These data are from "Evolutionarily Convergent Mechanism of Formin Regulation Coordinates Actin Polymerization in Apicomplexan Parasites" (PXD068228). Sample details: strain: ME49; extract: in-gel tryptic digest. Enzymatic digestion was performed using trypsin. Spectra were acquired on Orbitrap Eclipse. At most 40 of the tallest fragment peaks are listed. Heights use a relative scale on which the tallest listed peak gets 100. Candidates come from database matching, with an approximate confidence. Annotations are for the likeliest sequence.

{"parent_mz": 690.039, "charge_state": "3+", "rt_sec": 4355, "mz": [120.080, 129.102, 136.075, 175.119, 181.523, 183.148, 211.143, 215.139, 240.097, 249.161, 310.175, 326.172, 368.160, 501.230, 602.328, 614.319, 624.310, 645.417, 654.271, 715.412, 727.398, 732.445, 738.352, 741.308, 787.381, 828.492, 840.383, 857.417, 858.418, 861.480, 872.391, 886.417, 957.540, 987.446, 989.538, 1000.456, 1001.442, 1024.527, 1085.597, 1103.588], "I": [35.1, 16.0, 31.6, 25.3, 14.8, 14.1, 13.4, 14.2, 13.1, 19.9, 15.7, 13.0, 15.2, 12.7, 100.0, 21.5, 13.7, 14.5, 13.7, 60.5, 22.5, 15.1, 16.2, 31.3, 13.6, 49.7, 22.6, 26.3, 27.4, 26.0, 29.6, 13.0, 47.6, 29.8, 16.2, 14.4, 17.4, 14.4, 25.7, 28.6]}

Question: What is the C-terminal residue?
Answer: Arginine, i.e. R.

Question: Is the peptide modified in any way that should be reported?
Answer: No.

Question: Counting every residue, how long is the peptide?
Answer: Number of residues: 17.

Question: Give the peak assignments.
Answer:
y1 +R: 175.12
y5: 602.33
y6 +I: 715.41
y7 +L: 828.49
y8 +E: 957.54
y9 +Q: 1085.60
b4: 501.23
b5 +L: 614.32
b6 +L: 727.40

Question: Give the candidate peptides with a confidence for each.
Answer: NKEELLQQQELIGQLER
Confidence in the match: 99%
Probable second peptide in the scan: GIDFHSSQPLFVSGGDDYK, 3+, precursor 690.33. Ions: y2 310.18, y6 654.27, y7 741.31, b8 872.39, y9 987.45